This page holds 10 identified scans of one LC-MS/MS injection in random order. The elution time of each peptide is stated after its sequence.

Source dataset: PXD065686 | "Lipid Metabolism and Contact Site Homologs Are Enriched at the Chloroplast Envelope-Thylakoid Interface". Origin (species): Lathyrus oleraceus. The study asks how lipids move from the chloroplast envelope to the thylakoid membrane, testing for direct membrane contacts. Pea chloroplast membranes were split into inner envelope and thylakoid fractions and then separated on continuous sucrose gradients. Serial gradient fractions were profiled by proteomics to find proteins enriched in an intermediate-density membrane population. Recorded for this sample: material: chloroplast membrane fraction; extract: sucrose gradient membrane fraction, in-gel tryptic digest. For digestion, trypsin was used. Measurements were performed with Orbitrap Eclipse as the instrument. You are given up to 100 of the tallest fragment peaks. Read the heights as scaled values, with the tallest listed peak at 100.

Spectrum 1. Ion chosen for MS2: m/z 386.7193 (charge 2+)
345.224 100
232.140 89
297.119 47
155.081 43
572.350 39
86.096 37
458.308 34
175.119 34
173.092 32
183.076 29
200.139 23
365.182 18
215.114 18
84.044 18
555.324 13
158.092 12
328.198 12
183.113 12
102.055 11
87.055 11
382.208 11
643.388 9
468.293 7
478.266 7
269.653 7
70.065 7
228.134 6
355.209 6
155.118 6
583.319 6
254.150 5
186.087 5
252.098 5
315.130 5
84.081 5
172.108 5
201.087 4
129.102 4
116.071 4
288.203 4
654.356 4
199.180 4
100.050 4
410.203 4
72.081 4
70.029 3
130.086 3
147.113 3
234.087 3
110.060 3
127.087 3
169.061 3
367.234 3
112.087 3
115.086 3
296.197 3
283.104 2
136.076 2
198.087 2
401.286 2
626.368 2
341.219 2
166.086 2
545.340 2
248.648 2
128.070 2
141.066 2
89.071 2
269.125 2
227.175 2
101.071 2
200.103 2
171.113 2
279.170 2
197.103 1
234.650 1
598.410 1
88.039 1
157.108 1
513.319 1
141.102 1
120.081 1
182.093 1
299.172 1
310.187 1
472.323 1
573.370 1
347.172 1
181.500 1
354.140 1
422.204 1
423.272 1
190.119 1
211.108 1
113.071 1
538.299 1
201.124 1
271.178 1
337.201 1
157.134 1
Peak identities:
mz,ion
175.119,y1 +R
232.140,y2 +G
345.224,y3 +I
458.308,y4 +I
572.350,y5 +N
643.388,y6 +A
201.087,b2 +EA
315.130,b3 +N
157.108,y1-H2O
158.092,y1-NH3
215.114,y2-NH3
328.198,y3-NH3
555.324,y5-NH3
183.076,b2-H2O
297.119,b3-H2O
410.203,b4-H2O
102.055,a1
173.092,a2
171.113,int. IG
186.087,int. AN
199.180,int. II-CO
200.139,int. NI-CO
227.175,int. II
228.134,int. NI
299.172,int. ANI
341.219,int. NII
84.044,imm(E-H2O)
86.096,imm(L/I)
87.055,imm(N)
112.087,imm(R-NH3)
Proposed peptide: EANIIGR (confident)
tR = 18.9 min

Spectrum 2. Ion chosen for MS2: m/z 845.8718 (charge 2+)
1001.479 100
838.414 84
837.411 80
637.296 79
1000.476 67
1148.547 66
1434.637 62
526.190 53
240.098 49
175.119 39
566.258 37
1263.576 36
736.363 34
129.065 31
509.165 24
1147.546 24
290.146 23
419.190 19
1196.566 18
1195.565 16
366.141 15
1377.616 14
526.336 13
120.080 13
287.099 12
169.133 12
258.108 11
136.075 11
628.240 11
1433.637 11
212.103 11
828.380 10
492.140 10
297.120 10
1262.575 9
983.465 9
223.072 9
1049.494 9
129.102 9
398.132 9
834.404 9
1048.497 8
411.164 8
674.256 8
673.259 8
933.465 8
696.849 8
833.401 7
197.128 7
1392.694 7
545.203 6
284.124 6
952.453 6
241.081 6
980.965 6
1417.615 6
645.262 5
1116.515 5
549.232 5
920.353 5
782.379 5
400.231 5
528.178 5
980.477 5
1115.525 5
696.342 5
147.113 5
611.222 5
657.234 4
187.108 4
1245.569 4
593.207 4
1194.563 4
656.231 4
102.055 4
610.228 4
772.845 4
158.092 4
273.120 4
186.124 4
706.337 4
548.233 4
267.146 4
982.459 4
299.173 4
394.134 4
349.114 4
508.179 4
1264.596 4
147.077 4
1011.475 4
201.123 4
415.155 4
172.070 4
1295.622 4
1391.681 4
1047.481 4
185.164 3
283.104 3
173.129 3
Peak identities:
mz,ion
175.119,y1 +R
290.146,y2 +D
419.190,y3 +E
566.258,y4 +F
637.296,y5 +A
736.363,y6 +V
837.411,y7 +T
1000.476,y8 +Y
1147.546,y9 +F
1262.575,y10 +D
1433.637,y12 +GN
258.108,b2 +EQ
158.092,y1-NH3
273.120,y2-NH3
549.232,y4-NH3
982.459,y8-H2O
772.845,y13-NH3^2
240.098,b2-H2O
241.081,b2-NH3
297.120,b3-H2O
411.164,b4-H2O
526.190,b5-H2O
673.259,b6-H2O
102.055,a1
172.070,int. GN
173.129,int. TV-CO
201.123,int. TV
287.099,int. GND
120.080,imm(F)
136.075,imm(Y)
838.414,y7 isotope
Proposed peptide: EQGNDFYTVAFEDR (confident)
tR = 74.2 min

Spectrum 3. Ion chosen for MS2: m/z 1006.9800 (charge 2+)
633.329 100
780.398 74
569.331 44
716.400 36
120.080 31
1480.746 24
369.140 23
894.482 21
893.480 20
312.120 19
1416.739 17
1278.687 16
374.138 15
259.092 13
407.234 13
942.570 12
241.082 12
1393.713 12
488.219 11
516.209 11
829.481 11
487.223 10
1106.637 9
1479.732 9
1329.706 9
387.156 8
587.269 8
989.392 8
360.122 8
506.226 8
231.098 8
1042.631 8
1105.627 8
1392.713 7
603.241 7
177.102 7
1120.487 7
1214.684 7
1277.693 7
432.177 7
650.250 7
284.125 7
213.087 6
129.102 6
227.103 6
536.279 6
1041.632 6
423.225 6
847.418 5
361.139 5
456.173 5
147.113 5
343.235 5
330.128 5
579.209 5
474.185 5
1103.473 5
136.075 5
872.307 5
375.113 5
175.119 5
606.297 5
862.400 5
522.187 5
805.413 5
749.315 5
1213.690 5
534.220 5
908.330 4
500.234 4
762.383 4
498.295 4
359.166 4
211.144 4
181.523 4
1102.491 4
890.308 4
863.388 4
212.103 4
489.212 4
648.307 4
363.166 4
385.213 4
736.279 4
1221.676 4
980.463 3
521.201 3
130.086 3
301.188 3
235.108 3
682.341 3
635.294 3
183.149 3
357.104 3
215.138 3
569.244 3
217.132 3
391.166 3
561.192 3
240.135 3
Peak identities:
mz,ion
147.113,y1 +K
407.234,y3 +M[Oxidation]I
536.279,y4 +E
633.329,y5 +P
780.398,y6 +F
893.480,y7 +I
1105.627,y9 +VL
1277.693,y11 +GD
1392.713,y12 +D
1479.732,y13 +S
259.092,b2 +EE
330.128,b3 +A
387.156,b4 +G
534.220,b5 +F
736.279,b7 +SD
908.330,b9 +GD
1120.487,b11 +VL
129.102,y1-H2O
130.086,y1-NH3
343.235,y3-CH4SO
569.331,y5-CH4SO
716.400,y6-CH4SO
762.383,y6-H2O
829.481,y7-CH4SO
942.570,y8-CH4SO
1041.632,y9-CH4SO
1213.690,y11-CH4SO
241.082,b2-H2O
312.120,b3-H2O
369.140,b4-H2O
516.209,b5-H2O
603.241,b6-H2O
890.308,b9-H2O
989.392,b10-H2O
231.098,a2
506.226,a5
227.103,int. PE
235.108,int. FS
363.166,int. AGFS
374.138,int. PEM[Oxidation]
375.113,int. SDGD
487.223,int. PEM[Oxidation]I
120.080,imm(F)
894.482,y7 isotope
1106.637,y9 isotope
1393.713,y12 isotope
Proposed peptide: EEAGFSDGDVLIFPEM[Oxidation]IK (confident)
tR = 95.1 min

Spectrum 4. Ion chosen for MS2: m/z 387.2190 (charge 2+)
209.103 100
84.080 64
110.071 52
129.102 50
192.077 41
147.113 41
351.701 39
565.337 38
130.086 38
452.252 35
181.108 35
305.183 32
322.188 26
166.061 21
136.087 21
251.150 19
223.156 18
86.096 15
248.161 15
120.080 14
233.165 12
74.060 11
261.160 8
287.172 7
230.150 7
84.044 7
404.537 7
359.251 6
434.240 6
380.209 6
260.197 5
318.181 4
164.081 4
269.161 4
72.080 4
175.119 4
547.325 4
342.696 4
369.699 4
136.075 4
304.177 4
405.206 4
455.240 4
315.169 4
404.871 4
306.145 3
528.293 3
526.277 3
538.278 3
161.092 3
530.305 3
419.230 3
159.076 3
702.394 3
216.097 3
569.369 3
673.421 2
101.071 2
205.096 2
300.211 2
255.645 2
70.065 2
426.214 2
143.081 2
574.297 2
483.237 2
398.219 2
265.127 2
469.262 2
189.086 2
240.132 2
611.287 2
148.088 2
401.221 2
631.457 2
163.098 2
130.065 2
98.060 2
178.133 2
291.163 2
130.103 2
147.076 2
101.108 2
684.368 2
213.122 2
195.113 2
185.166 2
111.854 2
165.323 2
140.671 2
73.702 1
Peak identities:
mz,ion
147.113,y1 +K
248.161,y2 +T
305.183,y3 +G
452.252,y4 +F
565.337,y5 +L
702.394,y6 +H
351.701,y6^2
209.103,b2 +AH
322.188,b3 +L
469.262,b4 +F
526.277,b5 +G
129.102,y1-H2O
130.086,y1-NH3
230.150,y2-H2O
287.172,y3-H2O
434.240,y4-H2O
547.325,y5-H2O
342.696,y6-H2O^2
304.177,b3-H2O
181.108,a2
159.076,int. GT
205.096,int. FG
223.156,int. HL-CO
233.165,int. LF-CO
251.150,int. HL
261.160,int. LF
306.145,int. FGT
318.181,int. LFG
398.219,int. HLF
419.230,int. LFGT
455.240,int. HLFG
74.060,imm(T)
84.080,imm(K-NH3)
86.096,imm(L/I)
101.108,imm(K)
110.071,imm(H)
120.080,imm(F)
130.103,y1-H2O isotope
Proposed peptide: AHLFGTK (confident)
tR = 16.1 min

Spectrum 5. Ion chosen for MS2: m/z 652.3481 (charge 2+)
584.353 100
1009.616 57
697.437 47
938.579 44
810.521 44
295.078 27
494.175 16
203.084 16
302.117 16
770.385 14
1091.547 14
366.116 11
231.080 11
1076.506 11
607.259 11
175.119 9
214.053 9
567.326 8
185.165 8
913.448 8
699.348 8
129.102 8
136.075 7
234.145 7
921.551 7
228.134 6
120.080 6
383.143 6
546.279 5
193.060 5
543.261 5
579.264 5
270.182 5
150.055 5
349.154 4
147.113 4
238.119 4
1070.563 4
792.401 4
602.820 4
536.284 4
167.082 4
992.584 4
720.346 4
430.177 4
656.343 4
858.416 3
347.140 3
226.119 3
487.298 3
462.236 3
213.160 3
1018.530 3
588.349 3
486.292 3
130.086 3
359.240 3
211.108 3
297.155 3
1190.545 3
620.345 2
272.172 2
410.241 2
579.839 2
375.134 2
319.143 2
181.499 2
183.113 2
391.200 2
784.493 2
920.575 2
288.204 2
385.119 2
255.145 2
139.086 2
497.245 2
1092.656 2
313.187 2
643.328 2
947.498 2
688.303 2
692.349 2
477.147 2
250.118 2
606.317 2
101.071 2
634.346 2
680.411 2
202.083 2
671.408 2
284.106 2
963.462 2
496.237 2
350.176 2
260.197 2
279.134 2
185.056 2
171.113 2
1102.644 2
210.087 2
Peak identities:
mz,ion
175.119,y1 +R
288.204,y2 +L
359.240,y3 +A
487.298,y4 +Q
584.353,y5 +P
697.437,y6 +I
810.521,y7 +I
938.579,y8 +Q
1009.616,y9 +A
295.078,b2 +M[Oxidation]M[Oxidation]
366.116,b3 +A
494.175,b4 +Q
607.259,b5 +I
720.346,b6 +I
567.326,y5-NH3
680.411,y6-NH3
921.551,y8-NH3
992.584,y9-NH3
1092.656,y10-CH4SO
231.080,b2-CH4SO
302.117,b3-CH4SO
430.177,b4-CH4SO
477.147,b4-NH3
543.261,b5-CH4SO
656.343,b6-CH4SO
579.264,a5
692.349,a6
620.345,precursor-CH4SO^2
226.119,int. PQ
297.155,int. PQA
313.187,int. AQI
347.140,int. M[Oxidation]AQ
410.241,int. IPQA
101.071,imm(Q)
Proposed peptide: M[Oxidation]M[Oxidation]AQIIPQALR (confident)
tR = 57.4 min

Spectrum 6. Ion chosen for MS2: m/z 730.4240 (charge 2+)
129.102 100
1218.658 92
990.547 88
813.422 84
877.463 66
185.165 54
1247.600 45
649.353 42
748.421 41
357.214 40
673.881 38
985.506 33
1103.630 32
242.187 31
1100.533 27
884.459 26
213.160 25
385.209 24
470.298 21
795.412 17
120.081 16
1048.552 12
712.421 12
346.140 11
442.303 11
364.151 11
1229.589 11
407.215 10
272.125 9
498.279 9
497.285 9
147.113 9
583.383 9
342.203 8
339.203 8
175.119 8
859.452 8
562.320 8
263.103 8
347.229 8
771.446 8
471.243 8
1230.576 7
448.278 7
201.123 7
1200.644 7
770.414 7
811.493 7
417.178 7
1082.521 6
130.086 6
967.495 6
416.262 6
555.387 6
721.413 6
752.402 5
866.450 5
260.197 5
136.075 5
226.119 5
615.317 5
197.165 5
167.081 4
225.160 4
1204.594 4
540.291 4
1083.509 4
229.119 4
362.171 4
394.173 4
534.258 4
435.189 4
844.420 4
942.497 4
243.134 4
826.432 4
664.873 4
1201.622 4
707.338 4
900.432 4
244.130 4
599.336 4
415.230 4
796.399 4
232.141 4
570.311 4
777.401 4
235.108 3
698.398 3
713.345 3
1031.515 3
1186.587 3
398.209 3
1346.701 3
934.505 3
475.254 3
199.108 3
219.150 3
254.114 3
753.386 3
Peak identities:
mz,ion
147.113,y1 +K
260.197,y2 +L
347.229,y3 +S
448.278,y4 +T
562.320,y5 +N
649.353,y6 +S
748.421,y7 +V
877.463,y8 +E
990.547,y9 +L
1103.630,y10 +I
1218.658,y11 +D
673.881,y12^2 +K
242.187,b2 +LK
357.214,b3 +D
470.298,b4 +I
583.383,b5 +L
712.421,b6 +E
811.493,b7 +V
1200.644,b11
129.102,y1-H2O
130.086,y1-NH3
859.452,y8-H2O
1201.622,y11-NH3
664.873,y12-H2O^2
225.160,b2-NH3
339.203,b3-H2O
498.279,b9-NH3^2
442.303,a4
555.387,a5
721.413,precursor-H2O^2
201.123,int. SL
229.119,int. DI
243.134,int. LE
244.130,int. KD
342.203,int. DIL
471.243,int. DILE
Proposed peptide: LKDILEVSNTSLK (confident)
tR = 58.2 min

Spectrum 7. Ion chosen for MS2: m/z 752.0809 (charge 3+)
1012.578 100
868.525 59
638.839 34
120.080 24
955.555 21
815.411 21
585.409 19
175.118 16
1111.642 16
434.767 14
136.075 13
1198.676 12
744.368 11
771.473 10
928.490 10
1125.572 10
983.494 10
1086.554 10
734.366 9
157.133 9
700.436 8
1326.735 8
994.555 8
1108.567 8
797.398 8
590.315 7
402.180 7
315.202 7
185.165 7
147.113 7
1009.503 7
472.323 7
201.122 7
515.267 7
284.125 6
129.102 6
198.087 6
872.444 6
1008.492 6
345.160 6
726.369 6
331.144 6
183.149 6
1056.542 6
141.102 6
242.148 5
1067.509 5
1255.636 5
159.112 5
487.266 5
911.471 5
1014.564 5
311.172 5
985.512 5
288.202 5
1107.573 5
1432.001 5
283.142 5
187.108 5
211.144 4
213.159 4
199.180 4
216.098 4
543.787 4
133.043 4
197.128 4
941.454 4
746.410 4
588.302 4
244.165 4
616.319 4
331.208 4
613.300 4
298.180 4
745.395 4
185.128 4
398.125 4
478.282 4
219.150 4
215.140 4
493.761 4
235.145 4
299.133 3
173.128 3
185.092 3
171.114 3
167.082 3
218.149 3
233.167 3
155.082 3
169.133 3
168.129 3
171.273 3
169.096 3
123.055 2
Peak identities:
mz,ion
175.118,y1 +R
288.202,y2 +I
472.323,y4 +AL
585.409,y5 +L
700.436,y6 +D
771.473,y7 +A
868.525,y8 +P
434.767,y8^2
955.555,y9 +S
478.282,y9^2
1012.578,y10 +G
1111.642,y11 +V
1198.676,y12 +S
1326.735,y14 +GA
185.128,b2 +AL
345.160,b3 +C[Carbamidomethyl]
402.180,b4 +G
515.267,b5 +L
616.319,b6 +T
744.368,b8 +AG
815.411,b9 +A
928.490,b10 +I
985.512,b11 +G
1056.542,b12 +A
994.555,y10-H2O
726.369,b8-H2O
797.398,b9-H2O
1125.572,b13-H2O
157.133,a2
487.266,a5
746.410,precursor-NH3^3
141.102,int. PA-CO
159.112,int. SV-CO
167.082,int. SP-H2O
169.096,int. PA
171.114,int. GL
185.092,int. SP
187.108,int. SV
197.128,int. LT-H2O
198.087,int. GAS-H2O
215.140,int. LT
216.098,int. GAS
242.148,int. GAI
284.125,int. PAD
331.144,int. LC[Carbamidomethyl]G
133.043,imm(C(cam))
Proposed peptide: ALC[Carbamidomethyl]GLTAGAIGASVGSPADLALIR (confident)
tR = 100.5 min

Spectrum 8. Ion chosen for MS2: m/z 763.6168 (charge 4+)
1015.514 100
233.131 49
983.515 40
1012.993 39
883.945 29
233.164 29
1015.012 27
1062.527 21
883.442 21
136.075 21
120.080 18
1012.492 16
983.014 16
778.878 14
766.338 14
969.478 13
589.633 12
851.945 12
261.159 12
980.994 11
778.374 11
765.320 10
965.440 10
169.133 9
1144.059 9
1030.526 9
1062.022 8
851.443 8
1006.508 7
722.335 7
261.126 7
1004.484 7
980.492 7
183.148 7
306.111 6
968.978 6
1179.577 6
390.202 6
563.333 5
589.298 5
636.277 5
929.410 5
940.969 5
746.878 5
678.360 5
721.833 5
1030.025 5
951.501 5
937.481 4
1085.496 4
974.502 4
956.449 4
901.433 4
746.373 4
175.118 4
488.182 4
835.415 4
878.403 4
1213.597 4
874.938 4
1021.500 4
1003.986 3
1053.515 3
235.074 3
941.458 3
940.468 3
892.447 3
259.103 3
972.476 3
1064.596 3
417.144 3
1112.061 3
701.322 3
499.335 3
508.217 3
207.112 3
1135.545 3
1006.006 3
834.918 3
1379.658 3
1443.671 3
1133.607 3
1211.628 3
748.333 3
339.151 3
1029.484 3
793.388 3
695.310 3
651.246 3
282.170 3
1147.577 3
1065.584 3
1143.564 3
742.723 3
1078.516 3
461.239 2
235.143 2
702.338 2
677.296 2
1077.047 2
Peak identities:
mz,ion
175.118,y1 +R
563.333,y4 +LKM[Oxidation]
282.170,y4^2
678.360,y5 +D
793.388,y6 +D
956.449,y7 +Y
1085.496,y8 +E
1213.597,y9 +K
721.833,y11^2 +ND
778.374,y12^2 +L
834.918,y13^2 +I
883.442,y14^2 +P
589.298,y14^3
940.468,y15^2 +N
968.978,y16^2 +G
1012.492,y17^2 +S
1062.022,y18^2 +V
1143.564,y19^2 +Y
261.159,b2 +FL
390.202,b3 +E
461.239,b4 +A
695.310,b6 +SM[Oxidation]
766.338,b7 +A
929.410,b8 +Y
499.335,y4-CH4SO
892.447,y7-CH4SO
1021.500,y8-CH4SO
746.373,y12-CH4SO^2
851.443,y14-CH4SO^2
874.938,y14-NH3^2
980.492,y17-CH4SO^2
1003.986,y17-NH3^2
1030.025,y18-CH4SO^2
1053.515,y18-NH3^2
1443.671,y25-H2O^2
677.296,b6-H2O
748.333,b7-H2O
233.164,a2
259.103,int. SGN
306.111,int. ASM[Oxidation]
120.080,imm(F)
136.075,imm(Y)
722.335,y11^2 isotope
746.878,y12-CH4SO^2 isotope
778.878,y12^2 isotope
835.415,y13^2 isotope
851.945,y14-CH4SO^2 isotope
883.945,y14^2 isotope
940.969,y15^2 isotope
969.478,y16^2 isotope
980.994,y17-CH4SO^2 isotope
1004.484,y17-NH3^2 isotope
1012.993,y17^2 isotope
1030.526,y18-CH4SO^2 isotope
Proposed peptide: FLEASM[Oxidation]AYVSGNPILNDKEYDDLKM[Oxidation]R (confident)
tR = 77.5 min

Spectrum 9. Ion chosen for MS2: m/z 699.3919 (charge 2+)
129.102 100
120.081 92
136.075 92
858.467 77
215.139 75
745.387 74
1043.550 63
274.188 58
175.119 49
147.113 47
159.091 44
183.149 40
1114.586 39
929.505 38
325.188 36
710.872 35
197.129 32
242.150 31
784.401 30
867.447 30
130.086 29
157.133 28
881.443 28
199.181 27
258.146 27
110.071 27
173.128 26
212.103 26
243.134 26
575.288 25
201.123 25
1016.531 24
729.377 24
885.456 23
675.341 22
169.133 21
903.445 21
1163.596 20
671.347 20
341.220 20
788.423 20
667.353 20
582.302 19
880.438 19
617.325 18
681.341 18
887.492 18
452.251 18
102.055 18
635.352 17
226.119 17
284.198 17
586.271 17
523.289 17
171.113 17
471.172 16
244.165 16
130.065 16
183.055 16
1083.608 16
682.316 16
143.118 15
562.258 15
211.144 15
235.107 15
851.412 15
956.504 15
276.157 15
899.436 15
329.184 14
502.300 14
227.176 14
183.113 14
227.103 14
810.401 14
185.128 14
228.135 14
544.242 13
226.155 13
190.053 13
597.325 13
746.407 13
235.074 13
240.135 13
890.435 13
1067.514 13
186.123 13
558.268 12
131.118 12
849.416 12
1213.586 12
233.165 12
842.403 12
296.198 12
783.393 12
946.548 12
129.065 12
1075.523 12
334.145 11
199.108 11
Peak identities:
mz,ion
175.119,y1 +R
274.188,y2 +V
502.300,y4 +LD
617.325,y5 +D
745.387,y6 +Q
858.467,y7 +I
929.505,y8 +A
1043.550,y9 +N
1114.586,y10 +A
171.113,b2 +IG
284.198,b3 +L
452.251,b5-NH3
523.289,b6-NH3
143.118,a2
242.150,int. GLA
Proposed peptide: IGLANAIQDLDVR (confident)
tR = 85.5 min

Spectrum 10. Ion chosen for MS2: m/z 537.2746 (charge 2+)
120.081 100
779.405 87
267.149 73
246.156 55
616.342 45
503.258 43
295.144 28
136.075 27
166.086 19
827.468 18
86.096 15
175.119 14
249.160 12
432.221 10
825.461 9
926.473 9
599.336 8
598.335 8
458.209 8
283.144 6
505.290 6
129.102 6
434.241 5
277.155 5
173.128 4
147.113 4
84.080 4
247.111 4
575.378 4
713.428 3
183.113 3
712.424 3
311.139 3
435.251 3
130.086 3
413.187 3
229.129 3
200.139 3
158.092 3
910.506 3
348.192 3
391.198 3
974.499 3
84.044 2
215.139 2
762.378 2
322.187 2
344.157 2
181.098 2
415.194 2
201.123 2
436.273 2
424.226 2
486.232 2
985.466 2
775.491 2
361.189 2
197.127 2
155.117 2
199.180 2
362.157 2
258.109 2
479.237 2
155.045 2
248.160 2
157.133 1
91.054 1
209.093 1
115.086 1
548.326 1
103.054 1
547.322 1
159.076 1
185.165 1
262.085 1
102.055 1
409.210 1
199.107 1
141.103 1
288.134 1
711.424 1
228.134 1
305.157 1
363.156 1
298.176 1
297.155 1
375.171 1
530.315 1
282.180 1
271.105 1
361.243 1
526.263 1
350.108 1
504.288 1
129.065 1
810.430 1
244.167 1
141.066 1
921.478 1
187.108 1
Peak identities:
mz,ion
175.119,y1 +R
246.156,y2 +A
432.221,y4 +AD
503.258,y5 +A
616.342,y6 +L
779.405,y7 +Y
926.473,y8 +F
295.144,b2 +FF
458.209,b3 +Y
158.092,y1-NH3
229.129,y2-NH3
344.157,y3-NH3
415.194,y4-NH3
486.232,y5-NH3
598.335,y6-H2O
762.378,y7-NH3
267.149,a2
249.160,int. YL-CO
258.109,int. AAD
277.155,int. YL
283.144,int. FY-CO
311.139,int. FY
348.192,int. YLA
424.226,int. FYL
86.096,imm(L/I)
120.081,imm(F)
136.075,imm(Y)
Proposed peptide: FFYLAADAR (confident)
tR = 65.4 min